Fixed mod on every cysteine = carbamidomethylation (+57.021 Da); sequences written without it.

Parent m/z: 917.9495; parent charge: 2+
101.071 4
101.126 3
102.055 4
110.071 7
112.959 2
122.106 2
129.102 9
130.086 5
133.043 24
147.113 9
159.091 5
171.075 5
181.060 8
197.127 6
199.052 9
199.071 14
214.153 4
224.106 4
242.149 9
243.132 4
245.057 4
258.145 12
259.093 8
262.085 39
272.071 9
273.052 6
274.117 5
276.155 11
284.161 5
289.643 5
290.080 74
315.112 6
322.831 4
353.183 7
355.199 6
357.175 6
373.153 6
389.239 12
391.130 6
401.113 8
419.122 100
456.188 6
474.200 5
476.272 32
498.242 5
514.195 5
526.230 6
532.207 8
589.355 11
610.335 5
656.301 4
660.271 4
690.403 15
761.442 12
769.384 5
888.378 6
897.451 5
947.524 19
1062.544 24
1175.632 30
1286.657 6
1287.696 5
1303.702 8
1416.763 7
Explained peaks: 101.071 = imm. Q | 102.055 = imm. E | 129.102 = y1-18 | 130.086 = y1-17 | 133.043 = a1 | 147.113 = y1 | 159.091 = imm. W | 214.153 = internal LQ-28 | 242.149 = internal LQ | 243.132 = internal EL | 258.145 = y2-18 | 259.093 = internal EE | 262.085 = a2 | 272.071 = b2-18 | 276.155 = y2 | 290.080 = b2 | 357.175 = internal QLD | 373.153 = internal DWA | 389.239 = y3 | 391.130 = a3 | 401.113 = b3-18 | 419.122 = b3 | 474.200 = internal DWAT | 476.272 = y4 | 514.195 = b4-18 | 532.207 = b4 | 589.355 = y5 | 660.271 = b5 | 690.403 = y6 | 761.442 = y7 | 888.378 = b7 | 947.524 = y8 | 1062.544 = y9 | 1175.632 = y10 | 1286.657 = y11-17 | 1303.702 = y11 | 1416.763 = y12
Peptide call: CEELQLDWATLSLEK, 99%
Formula: C80H127N19O28S; Precursor error: +1.4 ppm; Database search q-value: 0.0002; Stretches of unproven order: C1-E2

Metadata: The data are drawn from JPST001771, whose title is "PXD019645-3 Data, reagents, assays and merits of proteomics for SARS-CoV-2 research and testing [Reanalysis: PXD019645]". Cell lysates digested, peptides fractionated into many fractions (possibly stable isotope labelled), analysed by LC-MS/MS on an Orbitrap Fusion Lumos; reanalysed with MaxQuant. Sample conditions: material: cells. Proteolysis: trypsin. The experiment used Orbitrap Fusion Lumos as its mass spectrometer.